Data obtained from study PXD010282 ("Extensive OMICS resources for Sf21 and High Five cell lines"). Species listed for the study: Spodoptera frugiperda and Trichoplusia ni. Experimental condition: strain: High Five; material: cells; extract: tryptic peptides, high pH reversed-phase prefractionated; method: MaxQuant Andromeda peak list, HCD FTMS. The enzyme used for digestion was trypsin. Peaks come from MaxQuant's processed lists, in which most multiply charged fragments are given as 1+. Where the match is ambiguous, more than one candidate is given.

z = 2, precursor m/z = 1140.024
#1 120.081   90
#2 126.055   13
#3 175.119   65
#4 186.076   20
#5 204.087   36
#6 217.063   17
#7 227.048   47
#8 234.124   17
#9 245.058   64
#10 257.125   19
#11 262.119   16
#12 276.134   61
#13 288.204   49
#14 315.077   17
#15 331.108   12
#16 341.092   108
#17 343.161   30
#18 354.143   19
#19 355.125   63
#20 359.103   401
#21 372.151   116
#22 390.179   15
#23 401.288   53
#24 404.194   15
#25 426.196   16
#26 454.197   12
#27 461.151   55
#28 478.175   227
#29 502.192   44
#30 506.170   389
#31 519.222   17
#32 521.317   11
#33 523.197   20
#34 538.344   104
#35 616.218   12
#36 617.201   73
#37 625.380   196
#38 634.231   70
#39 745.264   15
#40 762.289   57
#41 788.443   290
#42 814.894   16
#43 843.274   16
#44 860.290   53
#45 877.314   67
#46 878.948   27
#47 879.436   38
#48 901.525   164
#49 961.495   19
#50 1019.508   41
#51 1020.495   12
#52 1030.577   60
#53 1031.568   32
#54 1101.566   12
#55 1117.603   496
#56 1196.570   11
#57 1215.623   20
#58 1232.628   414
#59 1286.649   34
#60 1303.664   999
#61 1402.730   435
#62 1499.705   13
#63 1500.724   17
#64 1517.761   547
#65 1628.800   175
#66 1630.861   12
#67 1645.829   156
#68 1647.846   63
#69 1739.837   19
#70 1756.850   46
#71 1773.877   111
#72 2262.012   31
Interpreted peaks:
120.081	immonium F
175.119	y1
217.063	a2
227.048	b2-H2O
234.124	internal NF-CO
245.058	b2
257.125	internal QQ
262.119	internal NF
276.134	internal FQ
288.204	y2
331.108	a3
341.092	b3-H2O
343.161	internal QDV
359.103	b3
372.151	internal QQD
390.179	internal NFQ
401.288	y3
404.194	internal FQQ
478.175	a4
506.170	b4
519.222	internal FQQD
521.317	y4-NH3
538.344	y4
616.218	b5-H2O
617.201	b5-NH3
625.380	y5
634.231	b5
745.264	b6-NH3
762.289	b6
788.443	y6
814.894	y14-NH3++
860.290	b7-NH3
877.314	b7
901.525	y7
1030.577	y8
1117.603	y9
1232.628	y10
1286.649	y11-NH3
1303.664	y11
1402.730	y12
1500.724	y13-NH3
1517.761	y13
1628.800	y14-NH3
1645.829	y14
1756.850	y15-NH3
1773.877	y15
ID: C[Pyro-carbamidomethyl]TNFQQDVADSEIYSHLLR
Match probability: 0.75